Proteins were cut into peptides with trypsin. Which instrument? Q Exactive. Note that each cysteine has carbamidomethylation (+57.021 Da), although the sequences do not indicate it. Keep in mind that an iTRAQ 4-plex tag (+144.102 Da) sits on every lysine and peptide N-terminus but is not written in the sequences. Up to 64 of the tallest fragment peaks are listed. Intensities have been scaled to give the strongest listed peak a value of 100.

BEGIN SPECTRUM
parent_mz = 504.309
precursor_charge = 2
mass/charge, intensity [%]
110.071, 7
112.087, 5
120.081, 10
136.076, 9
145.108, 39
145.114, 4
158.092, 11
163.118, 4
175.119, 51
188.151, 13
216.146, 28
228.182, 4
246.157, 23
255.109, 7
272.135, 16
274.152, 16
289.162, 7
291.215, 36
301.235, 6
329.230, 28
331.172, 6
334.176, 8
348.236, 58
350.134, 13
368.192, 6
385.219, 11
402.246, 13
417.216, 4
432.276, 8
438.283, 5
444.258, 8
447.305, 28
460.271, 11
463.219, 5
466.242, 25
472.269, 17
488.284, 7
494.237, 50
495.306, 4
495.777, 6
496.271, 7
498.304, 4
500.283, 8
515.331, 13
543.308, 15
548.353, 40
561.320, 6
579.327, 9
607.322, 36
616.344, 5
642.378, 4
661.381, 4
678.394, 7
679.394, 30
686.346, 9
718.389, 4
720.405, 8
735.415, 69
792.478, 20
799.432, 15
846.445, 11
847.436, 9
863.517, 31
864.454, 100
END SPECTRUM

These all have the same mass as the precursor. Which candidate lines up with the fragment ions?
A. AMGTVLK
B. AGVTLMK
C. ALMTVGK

Option C. b and y ions that find a matching peak: 3 for A, 3 for B and 10 for C.

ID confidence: near certain
Peak labels: 145.108 whole tag, 188.151 a1, 216.146 b1, 291.215 y1, 301.235 a2, 329.230 b2, 348.236 y2, 432.276 a3, 447.305 y3, 460.271 b3, 495.306 p-18^2, 543.308 b4-18, 548.353 y4, 561.320 b4, 642.378 b5-18, 661.381 y5-18, 679.394 y5, 792.478 y6